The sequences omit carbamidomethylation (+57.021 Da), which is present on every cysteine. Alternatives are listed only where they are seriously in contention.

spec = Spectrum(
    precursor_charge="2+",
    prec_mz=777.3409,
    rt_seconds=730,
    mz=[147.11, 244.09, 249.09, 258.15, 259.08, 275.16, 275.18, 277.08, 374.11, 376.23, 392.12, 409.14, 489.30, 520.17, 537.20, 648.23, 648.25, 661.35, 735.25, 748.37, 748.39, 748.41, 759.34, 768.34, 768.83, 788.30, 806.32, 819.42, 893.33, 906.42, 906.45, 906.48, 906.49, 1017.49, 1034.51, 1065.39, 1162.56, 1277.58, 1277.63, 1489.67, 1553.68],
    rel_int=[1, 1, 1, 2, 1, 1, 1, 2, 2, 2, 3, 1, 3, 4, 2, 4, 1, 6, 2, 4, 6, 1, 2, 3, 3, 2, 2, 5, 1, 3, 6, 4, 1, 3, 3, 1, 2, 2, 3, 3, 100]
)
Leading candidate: M(ox)EDQQSASGDLTQK (99%)
Chemical formula: C60H100N18O28S | Precursor mass error: -0.2 ppm | Residues the ladder does not order: M1-E2, G9-D10
Annotation: 1553.68 -> precursor, 906.45 -> y9, 661.35 -> y6, 748.39 -> y7, 819.42 -> y8, 648.23 -> b5, 520.17 -> b4, 1034.51 -> y10, 768.83 -> precursor-NH3 2+, 768.34 -> precursor-H2O 2+, 489.30 -> y4, 392.12 -> b3, 1017.49 -> y10-NH3, 1277.58 -> y12, 788.30 -> b7-H2O, 1162.56 -> y11, 376.23 -> y3, 806.32 -> b7, 258.15 -> y2-NH3, 374.11 -> b3-H2O, 735.25 -> b6, 277.08 -> b2, 249.09 -> a2, 259.08 -> b2-H2O, 1065.39 -> b10, 275.16 -> y2, 147.11 -> y1, 893.33 -> b8

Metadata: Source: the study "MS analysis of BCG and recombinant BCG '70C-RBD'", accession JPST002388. Proteolytic enzyme: trypsin. MS/MS acquired on TripleTOF 5600.